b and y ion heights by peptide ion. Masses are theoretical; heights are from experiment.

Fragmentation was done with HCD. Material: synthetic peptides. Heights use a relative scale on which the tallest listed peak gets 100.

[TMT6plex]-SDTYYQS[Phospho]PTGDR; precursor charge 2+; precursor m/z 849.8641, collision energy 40
Mz 175.119 Int 100 y1
Mz 432.229 Int 77 b2
Mz 545.268 Int 69 y5
Mz 696.340 Int 57 b4
Mz 533.277 Int 39 b3
Mz 859.404 Int 35 b5
Mz 987.462 Int 21 b6
Mz 317.202 Int 18 b1
Mz 347.167 Int 14 y3
Mz 290.146 Int 4 y2

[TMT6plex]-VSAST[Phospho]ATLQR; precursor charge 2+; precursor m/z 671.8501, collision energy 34
Mz 175.119 Int 100 y1
Mz 588.346 Int 78 y5
Mz 329.239 Int 65 b1
Mz 416.262 Int 41 y3
Mz 487.308 Int 26 b3
Mz 517.309 Int 23 y4
Mz 303.178 Int 20 y2
Mz 574.340 Int 14 b4
Mz 1168.581 Int 7 b9
Mz 1014.462 Int 5 y9

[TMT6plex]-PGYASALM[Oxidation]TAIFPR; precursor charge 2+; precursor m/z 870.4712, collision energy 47
Mz 776.414 Int 100 b6
Mz 603.361 Int 79 y5
Mz 705.377 Int 75 b5
Mz 272.172 Int 66 y2
Mz 384.244 Int 63 b2
Mz 547.308 Int 54 b3
Mz 175.119 Int 53 y1
Mz 618.345 Int 46 b4
Mz 889.498 Int 44 b7
Mz 419.240 Int 21 y3
Mz 704.409 Int 15 y6
Mz 532.324 Int 9 y4

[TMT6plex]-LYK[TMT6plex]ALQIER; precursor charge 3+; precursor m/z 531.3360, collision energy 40
Mz 175.119 Int 100 y1
Mz 588.381 Int 92 b6++
Mz 524.352 Int 72 b5++
Mz 467.810 Int 62 b4++
Mz 625.377 Int 35 y8++
Mz 432.291 Int 29 b3++
Mz 343.254 Int 27 b1
Mz 709.445 Int 25 b8++
Mz 729.425 Int 19 y6
Mz 644.923 Int 13 b7++
Mz 506.318 Int 11 b2
Mz 658.388 Int 11 y5
Mz 545.304 Int 10 y4
Mz 543.845 Int 9 y7++
Mz 304.162 Int 7 y2
Mz 417.246 Int 7 y3
Mz 1249.747 Int 4 y8
Mz 863.576 Int 3 b3
Mz 1047.697 Int 3 b5
Mz 1086.683 Int 3 y7
Mz 934.613 Int 2 b4
Mz 1175.755 Int 2 b6

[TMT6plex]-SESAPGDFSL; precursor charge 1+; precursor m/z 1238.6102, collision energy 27
Mz 604.314 Int 100 b4
Mz 873.415 Int 74 b7
Mz 635.304 Int 37 y6
Mz 533.277 Int 22 b3
Mz 446.245 Int 18 b2
Mz 1020.484 Int 17 b8
Mz 1107.516 Int 12 b9
Mz 706.341 Int 6 y7
Mz 317.202 Int 5 b1
Mz 758.388 Int 5 b6
Mz 701.367 Int 3 b5

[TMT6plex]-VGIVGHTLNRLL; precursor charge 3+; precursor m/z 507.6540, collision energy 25
Mz 729.462 Int 100 y6
Mz 396.750 Int 80 b6++
Mz 655.434 Int 72 b5
Mz 447.274 Int 56 b7++
Mz 628.414 Int 49 y5
Mz 433.764 Int 42 y7++
Mz 499.344 Int 28 b3
Mz 515.330 Int 27 y4
Mz 598.413 Int 25 b4
Mz 462.275 Int 21 y8++
Mz 695.430 Int 10 b11++
Mz 511.809 Int 9 y9++
Mz 923.542 Int 9 y8
Mz 503.816 Int 8 b8++
Mz 560.837 Int 7 b9++
Mz 866.521 Int 6 y7
Mz 329.239 Int 5 b1
Mz 132.102 Int 4 y1

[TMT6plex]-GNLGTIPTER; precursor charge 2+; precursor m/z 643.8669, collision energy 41
Mz 672.388 Int 100 b5
Mz 175.119 Int 84 y1
Mz 785.472 Int 42 b6
Mz 571.340 Int 35 b4
Mz 502.262 Int 34 y4
Mz 401.235 Int 33 b2
Mz 773.415 Int 23 y7
Mz 287.192 Int 18 b1
Mz 514.319 Int 15 b3
Mz 886.499 Int 12 y8
Mz 615.346 Int 9 y5
Mz 1000.542 Int 8 y9
Mz 304.162 Int 6 y2
Mz 716.394 Int 5 y6

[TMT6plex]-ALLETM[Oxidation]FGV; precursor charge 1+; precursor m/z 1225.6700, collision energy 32
Mz 656.418 Int 100 b4
Mz 527.375 Int 74 b3
Mz 757.466 Int 70 b5
Mz 414.291 Int 66 b2
Mz 301.207 Int 39 b1
Mz 904.501 Int 19 b6
Mz 1051.570 Int 8 b7
Mz 1108.591 Int 7 b8
Mz 322.176 Int 3 y3